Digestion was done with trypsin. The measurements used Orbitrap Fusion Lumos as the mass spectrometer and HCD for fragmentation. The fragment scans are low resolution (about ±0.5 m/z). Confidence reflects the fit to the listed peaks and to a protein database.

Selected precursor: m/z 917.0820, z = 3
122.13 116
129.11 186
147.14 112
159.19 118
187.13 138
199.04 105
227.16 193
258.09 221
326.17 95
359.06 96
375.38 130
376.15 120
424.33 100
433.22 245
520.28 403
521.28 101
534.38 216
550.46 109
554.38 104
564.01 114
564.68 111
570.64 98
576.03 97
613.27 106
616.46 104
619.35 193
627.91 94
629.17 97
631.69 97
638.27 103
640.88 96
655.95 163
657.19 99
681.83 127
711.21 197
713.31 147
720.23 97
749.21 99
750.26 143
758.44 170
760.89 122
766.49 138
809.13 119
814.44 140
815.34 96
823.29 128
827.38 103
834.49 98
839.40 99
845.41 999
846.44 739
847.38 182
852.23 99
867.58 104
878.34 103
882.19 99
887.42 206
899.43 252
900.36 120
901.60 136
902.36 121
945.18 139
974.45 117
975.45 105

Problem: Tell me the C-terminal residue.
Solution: The residue is lysine (K).

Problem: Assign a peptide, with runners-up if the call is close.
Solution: VSGSSTHGTWGSLQETC[+57.0215]EPEVSGTQK, 0.99

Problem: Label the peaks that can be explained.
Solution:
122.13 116 unknown
129.11 186 y1-H2O
147.14 112 y1
159.19 118 unknown
187.13 138 b2
199.04 105 unknown
227.16 193 unknown
258.09 221 unknown
326.17 95 unknown
359.06 96 unknown
375.38 130 unknown
376.15 120 unknown
424.33 100 unknown
433.22 245 y4
520.28 403 y5
521.28 101 y5 isotope
534.38 216 unknown
550.46 109 unknown
554.38 104 unknown
564.01 114 unknown
564.68 111 unknown
570.64 98 unknown
576.03 97 unknown
613.27 106 unknown
616.46 104 unknown
619.35 193 y6
627.91 94 unknown
629.17 97 unknown
631.69 97 unknown
638.27 103 b7-H2O
640.88 96 unknown
655.95 163 unknown
657.19 99 unknown
681.83 127 unknown
711.21 197 unknown
713.31 147 b8
720.23 97 unknown
749.21 99 unknown
750.26 143 unknown
758.44 170 unknown
760.89 122 unknown
766.49 138 unknown
809.13 119 unknown
814.44 140 b9
815.34 96 unknown
823.29 128 unknown
827.38 103 y8-H2O
834.49 98 unknown
839.40 99 unknown
845.41 999 y8
846.44 739 unknown
847.38 182 unknown
852.23 99 unknown
867.58 104 unknown
878.34 103 unknown
882.19 99 unknown
887.42 206 unknown
899.43 252 unknown
900.36 120 unknown
901.60 136 unknown
902.36 121 unknown
945.18 139 unknown
974.45 117 y9
975.45 105 unknown

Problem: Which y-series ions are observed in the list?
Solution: y1, y4, y5, y6, y8 and y9.

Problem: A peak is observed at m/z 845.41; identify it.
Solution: mz=845.41; ion=y8; description=the last 8 residues (PEVSGTQK), charge 1+